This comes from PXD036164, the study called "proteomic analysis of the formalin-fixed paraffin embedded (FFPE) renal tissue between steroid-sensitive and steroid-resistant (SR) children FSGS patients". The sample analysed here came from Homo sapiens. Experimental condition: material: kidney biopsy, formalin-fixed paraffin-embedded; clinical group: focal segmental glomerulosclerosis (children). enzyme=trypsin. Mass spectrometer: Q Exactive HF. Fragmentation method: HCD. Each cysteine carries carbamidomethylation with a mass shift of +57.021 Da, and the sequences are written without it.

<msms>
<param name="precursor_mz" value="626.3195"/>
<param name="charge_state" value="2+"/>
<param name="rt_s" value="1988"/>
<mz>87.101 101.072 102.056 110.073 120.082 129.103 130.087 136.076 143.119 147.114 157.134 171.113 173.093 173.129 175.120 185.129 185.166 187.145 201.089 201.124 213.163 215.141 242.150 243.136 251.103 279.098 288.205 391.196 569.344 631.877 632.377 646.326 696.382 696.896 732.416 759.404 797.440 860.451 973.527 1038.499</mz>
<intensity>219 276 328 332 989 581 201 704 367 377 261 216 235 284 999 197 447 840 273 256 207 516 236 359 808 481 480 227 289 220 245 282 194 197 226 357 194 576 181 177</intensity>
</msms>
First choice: DYLTLNEDLR, 99%
Matched intensity: 35%
Cleavages seen: 6 of 9
Protein: HLA class I histocompatibility antigen, alpha chain E (HLA-E, P13747)
Position in protein: 143-152
Taxon: Homo sapiens
Observed mass: 1250.624 Da
Stretches of unproven order: D1-Y2, N6-D8
Fragment ions:
175.120 → y1
251.103 → a2
136.076 → imm Y
860.451 → y7
279.098 → b2
288.205 → y2
759.404 → y6
102.056 → imm E
646.326 → y5
973.527 → y8